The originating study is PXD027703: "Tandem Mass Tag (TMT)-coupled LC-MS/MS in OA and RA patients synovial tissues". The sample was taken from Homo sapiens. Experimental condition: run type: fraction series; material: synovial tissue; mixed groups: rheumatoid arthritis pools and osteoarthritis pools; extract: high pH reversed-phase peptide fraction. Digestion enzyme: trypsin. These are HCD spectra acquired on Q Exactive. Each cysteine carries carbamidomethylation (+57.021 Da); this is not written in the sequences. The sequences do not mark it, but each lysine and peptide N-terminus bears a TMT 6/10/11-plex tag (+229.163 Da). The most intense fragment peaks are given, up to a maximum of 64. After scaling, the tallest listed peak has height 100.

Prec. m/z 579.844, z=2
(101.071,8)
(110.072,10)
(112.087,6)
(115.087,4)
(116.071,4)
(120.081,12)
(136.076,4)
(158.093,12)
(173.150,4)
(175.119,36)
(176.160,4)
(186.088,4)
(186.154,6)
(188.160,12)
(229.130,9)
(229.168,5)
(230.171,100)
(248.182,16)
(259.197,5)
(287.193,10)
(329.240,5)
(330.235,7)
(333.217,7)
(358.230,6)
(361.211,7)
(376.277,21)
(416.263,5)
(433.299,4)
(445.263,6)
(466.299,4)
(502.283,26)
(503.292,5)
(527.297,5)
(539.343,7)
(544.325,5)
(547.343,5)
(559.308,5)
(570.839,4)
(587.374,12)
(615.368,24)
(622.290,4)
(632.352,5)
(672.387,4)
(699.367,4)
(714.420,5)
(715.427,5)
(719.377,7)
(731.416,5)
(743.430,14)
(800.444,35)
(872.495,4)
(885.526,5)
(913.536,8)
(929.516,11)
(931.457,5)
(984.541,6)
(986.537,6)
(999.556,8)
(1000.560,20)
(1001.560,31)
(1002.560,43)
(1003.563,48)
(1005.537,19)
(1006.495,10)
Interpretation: GASGIQGLAR
How sure: 99%
Next best: nothing close
Monoisotopic mass: 1157.6720 Da; Intensity explained: 47%; Backbone bonds with an ion: 9 of 9; Taxon: Homo sapiens
Fragment annotation:
- 101.071: Imm-Q
- 112.087: Imm-R-NH3
- 158.093: y1-NH3
- 175.119: y1
- 229.130: y2-NH3
- 230.171: cleaved tag
- 259.197: a1
- 287.193: b1
- 330.235: a2
- 358.230: b2
- 416.263: y4
- 445.263: b3
- 502.283: b4
- 527.297: y5-NH3
- 544.325: y5
- 570.839: precursor-H2O++
- 587.374: a5
- 615.368: b5
- 714.420: y7
- 743.430: b6
- 800.444: b7
- 872.495: y9
- 913.536: b8